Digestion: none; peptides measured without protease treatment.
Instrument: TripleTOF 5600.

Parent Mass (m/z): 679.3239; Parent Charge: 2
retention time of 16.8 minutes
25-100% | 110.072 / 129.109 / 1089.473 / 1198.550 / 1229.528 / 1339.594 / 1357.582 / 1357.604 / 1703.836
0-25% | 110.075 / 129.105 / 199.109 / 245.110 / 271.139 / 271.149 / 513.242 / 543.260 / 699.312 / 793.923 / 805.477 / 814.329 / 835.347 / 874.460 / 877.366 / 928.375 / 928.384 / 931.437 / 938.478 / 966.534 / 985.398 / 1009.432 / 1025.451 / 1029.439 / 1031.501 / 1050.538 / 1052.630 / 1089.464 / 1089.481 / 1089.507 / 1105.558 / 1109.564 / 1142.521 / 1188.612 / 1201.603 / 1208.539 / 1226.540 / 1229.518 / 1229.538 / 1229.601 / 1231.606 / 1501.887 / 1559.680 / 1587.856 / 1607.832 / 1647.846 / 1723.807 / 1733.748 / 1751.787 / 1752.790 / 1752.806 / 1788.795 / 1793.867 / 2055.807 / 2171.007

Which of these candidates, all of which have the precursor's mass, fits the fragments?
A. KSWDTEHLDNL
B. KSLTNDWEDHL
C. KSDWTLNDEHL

B
The number of matched b and y ions is 3 for A, 8 for B and 4 for C.

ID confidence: 99%
Fragment annotation:
m/z 110.072: immonium H
m/z 199.109: b2-NH3
m/z 699.312: y5
m/z 814.329: y6
m/z 928.384: y7
m/z 1029.439: y8
m/z 1089.481: b9
m/z 1142.521: y9
m/z 1198.550: a10
m/z 1208.539: b10-H2O
m/z 1226.540: b10
m/z 1229.538: y10